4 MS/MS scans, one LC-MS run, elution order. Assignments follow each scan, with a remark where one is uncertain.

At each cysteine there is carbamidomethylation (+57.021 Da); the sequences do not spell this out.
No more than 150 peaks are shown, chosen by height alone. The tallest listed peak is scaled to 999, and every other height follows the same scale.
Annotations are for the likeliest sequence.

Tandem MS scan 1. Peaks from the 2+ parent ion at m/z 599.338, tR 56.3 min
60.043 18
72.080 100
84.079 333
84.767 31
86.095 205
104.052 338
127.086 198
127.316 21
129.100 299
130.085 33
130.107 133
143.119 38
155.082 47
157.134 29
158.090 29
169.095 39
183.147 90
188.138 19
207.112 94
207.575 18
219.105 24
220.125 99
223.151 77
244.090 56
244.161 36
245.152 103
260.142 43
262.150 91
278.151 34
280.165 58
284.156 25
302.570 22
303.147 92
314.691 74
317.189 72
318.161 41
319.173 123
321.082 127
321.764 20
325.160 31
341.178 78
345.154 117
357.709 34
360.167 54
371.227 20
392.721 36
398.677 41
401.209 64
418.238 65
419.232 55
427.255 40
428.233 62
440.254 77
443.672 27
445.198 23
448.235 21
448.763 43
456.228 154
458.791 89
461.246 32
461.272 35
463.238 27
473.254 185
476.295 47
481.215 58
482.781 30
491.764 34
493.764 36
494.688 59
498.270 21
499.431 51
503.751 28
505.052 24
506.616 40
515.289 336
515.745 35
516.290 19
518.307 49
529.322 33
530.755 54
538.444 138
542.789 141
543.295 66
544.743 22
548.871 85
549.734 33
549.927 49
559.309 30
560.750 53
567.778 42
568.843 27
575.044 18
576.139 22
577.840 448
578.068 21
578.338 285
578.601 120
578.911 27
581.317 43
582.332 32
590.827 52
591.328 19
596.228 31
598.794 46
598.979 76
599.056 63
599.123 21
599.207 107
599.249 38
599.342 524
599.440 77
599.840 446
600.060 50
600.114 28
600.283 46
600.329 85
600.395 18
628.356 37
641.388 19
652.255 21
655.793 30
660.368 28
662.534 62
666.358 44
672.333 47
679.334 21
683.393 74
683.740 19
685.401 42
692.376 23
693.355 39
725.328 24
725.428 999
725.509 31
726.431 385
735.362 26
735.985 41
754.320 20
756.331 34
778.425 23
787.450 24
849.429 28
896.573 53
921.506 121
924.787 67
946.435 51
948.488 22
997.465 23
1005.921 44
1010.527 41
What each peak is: y2 at 262.150, y4 at 418.238, y5 at 515.289, y6^2+ at 314.691, y7 at 725.428, y8^2+ at 448.763, y10^2+ at 542.789, b4 at 473.254, b6 at 683.393, b8^2+ at 419.232, y1-NH3 at 158.090, y4-NH3 at 401.209, y5-NH3 at 498.270, y8-NH3^2+ at 440.254, y9-NH3 at 1010.527, b4-NH3 at 456.228, b6-NH3 at 666.358, a2 at 143.119, p-NH3^2+ at 590.827, p^2+ at 599.342, PGVS internal at 341.178, GMK[+43.0058] internal at 360.167, immonium V at 72.080, immonium L/I at 86.095, immonium M at 104.052, y5 M+1 at 516.290, y10^2+ M+1 at 543.295, p-NH3^2+ M+1 at 591.328, p^2+ M+1 at 599.840, y7 M+1 at 726.431
Candidate: LGMK[+43.0058]PIPGVSR
Certainty: likely
Other possibilities: [+43.0058]-LGMKPIPGVSR (unlikely)

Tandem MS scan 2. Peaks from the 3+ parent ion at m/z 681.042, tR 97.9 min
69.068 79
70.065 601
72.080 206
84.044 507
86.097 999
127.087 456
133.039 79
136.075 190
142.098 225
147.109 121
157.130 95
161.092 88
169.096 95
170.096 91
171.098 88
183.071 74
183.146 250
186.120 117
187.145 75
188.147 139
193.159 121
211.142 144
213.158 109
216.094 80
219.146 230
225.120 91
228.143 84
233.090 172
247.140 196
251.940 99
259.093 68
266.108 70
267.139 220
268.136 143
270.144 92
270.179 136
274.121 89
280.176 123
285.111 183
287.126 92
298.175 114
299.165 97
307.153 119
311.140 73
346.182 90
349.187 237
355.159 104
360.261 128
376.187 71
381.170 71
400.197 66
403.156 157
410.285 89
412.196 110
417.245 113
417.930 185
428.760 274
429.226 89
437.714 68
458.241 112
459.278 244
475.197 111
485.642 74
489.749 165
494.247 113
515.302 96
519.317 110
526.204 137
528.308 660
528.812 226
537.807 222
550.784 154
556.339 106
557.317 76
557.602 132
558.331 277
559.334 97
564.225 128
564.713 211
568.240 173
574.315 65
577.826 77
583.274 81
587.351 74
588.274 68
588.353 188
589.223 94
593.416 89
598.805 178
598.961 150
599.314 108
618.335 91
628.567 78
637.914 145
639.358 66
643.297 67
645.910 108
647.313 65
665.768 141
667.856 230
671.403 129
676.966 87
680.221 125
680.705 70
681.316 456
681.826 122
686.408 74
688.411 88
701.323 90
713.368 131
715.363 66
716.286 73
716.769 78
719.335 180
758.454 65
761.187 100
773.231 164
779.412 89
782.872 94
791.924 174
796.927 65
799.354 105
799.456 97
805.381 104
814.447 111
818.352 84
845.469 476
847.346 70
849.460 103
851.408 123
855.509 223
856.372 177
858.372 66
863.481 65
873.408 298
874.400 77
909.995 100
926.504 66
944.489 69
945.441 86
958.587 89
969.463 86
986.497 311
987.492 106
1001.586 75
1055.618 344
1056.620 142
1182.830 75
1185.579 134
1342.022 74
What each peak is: y3 at 346.182, y5 at 558.331, y7 at 758.454, y8 at 845.469, y10 at 1055.618, y10^2+ at 528.308, b2 at 274.121, b3 at 403.156, b7 at 873.408, b8 at 986.497, b14^2+ at 791.924, y10-H2O^2+ at 519.317, b7-NH3 at 856.372, b8-NH3 at 969.463, VIG internal at 270.179, PLS internal at 298.175, immonium P at 70.065, immonium V at 72.080, immonium E-H2O at 84.044, immonium L/I at 86.097, y10^2+ M+1 at 528.812, y5 M+1 at 559.334, b8 M+1 at 987.492, y10 M+1 at 1056.620
Candidate: ICEAIDK[+43.0058]IPLSSLVIGNR
Certainty: possible

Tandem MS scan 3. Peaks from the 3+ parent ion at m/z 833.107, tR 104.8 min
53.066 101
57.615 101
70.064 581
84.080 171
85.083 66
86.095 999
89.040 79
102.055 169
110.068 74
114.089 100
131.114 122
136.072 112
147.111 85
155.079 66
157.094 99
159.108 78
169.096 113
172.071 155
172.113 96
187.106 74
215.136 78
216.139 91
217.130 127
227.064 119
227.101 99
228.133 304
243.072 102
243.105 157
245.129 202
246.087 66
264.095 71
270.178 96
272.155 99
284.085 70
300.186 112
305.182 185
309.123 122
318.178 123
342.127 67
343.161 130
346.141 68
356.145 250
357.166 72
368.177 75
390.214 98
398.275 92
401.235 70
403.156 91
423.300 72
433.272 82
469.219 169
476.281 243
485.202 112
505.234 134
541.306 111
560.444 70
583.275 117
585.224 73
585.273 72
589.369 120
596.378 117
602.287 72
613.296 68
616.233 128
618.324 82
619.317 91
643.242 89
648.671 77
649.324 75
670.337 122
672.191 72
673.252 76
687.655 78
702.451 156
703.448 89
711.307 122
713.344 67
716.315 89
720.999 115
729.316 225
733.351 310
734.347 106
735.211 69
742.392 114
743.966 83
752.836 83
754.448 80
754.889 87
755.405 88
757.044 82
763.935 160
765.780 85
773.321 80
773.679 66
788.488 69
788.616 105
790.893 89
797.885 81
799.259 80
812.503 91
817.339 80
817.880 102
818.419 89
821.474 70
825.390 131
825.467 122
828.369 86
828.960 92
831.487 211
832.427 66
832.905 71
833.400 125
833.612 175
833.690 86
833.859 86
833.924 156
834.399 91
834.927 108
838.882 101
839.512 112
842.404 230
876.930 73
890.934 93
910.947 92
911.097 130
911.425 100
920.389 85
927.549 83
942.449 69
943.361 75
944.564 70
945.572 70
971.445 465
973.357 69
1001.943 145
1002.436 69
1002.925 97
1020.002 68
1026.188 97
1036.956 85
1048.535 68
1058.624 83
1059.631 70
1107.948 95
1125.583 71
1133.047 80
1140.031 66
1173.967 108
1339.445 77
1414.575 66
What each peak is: y1 at 147.111, y3 at 305.182, y4 at 476.281, y5 at 589.369, y6 at 702.451, y7 at 831.487, y8 at 944.564, y9 at 1058.624, y13^2+ at 763.935, b5 at 485.202, b6 at 616.233, b7 at 729.316, b8 at 842.404, b9 at 971.445, y8-NH3 at 927.549, y13-NH3^2+ at 755.405, b7-H2O at 711.307, b8-NH3 at 825.390, EPE internal at 356.145, LIK[+43.0058] internal at 398.275, immonium P at 70.064, immonium K-NH3 at 84.080, immonium L/I at 86.095, immonium E at 102.055, y6 M+1 at 703.448, y8 M+1 at 945.572, y9 M+1 at 1059.631
Candidate: NPSADMLLEPEELNLELIK[+43.0058]SAK
Certainty: probable

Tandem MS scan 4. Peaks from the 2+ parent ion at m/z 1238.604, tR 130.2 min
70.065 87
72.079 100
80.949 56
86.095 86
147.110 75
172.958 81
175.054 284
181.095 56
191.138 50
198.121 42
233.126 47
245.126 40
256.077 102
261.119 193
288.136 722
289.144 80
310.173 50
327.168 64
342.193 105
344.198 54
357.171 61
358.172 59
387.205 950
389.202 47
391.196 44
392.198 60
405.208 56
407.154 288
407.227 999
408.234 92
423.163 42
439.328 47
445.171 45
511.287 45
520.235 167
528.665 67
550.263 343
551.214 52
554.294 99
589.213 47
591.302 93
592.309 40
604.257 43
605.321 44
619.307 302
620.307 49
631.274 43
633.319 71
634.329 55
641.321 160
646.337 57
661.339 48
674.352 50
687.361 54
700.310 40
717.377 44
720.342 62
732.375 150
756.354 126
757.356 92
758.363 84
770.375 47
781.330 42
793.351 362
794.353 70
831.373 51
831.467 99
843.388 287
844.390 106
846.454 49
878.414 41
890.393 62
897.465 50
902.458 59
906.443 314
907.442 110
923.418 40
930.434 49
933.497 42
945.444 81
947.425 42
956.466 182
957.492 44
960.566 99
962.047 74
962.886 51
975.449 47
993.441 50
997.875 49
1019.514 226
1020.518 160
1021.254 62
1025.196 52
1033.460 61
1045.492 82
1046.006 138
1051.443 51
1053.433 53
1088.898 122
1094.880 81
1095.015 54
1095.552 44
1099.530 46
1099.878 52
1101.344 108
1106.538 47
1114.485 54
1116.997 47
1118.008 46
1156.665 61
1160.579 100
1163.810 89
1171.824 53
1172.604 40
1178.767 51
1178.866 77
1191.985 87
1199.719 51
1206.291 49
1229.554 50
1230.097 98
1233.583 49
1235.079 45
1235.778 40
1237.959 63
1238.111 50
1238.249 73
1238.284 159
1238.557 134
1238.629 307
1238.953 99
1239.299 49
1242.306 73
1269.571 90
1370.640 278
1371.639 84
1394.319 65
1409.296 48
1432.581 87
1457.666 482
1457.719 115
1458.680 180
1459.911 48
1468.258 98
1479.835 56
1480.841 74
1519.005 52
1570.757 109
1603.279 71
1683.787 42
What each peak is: y1 at 147.110, y2 at 310.173, y3 at 407.227, y4 at 554.294, y5 at 641.321, y6 at 756.354, y7 at 843.388, y8 at 956.466, y12 at 1370.640, y13 at 1457.666, y14 at 1570.757, y18^2+ at 1045.492, y19^2+ at 1095.015, b1 at 175.054, b2 at 288.136, b3 at 387.205, b4 at 550.263, b6 at 793.351, b7 at 906.443, b8 at 1019.514, b9 at 1106.538, y13-H2O^2+ at 720.342, p-NH3^2+ at 1230.097, FP internal at 245.126, VYQ internal at 391.196, YQD internal at 407.154, YQDL internal at 520.235, immonium P at 70.065, immonium V at 72.079, immonium L/I at 86.095, y3 M+1 at 408.234, y6 M+1 at 757.356, y6 M+2 at 758.363, b6 M+1 at 794.353, y7 M+1 at 844.390, b7 M+1 at 907.442, b8 M+1 at 1020.518, y12 M+1 at 1371.639, y13 M+1 at 1458.680
Candidate: [+43.0058]-MLVYQDLLSGDELLSDSFPYK
Certainty: probable

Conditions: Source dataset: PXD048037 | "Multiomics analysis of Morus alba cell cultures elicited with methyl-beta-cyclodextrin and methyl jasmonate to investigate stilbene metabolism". The sample was taken from Morus alba. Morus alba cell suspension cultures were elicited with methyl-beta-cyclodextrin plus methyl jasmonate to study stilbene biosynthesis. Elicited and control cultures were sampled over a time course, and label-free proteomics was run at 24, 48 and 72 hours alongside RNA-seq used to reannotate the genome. Recorded for this sample: material: suspension culture cells; extract: total protein, phenol extraction, tryptic digest. For digestion, trypsin was used. Instrument and fragmentation method: 6550 iFunnel Q-TOF LC/MS, CID.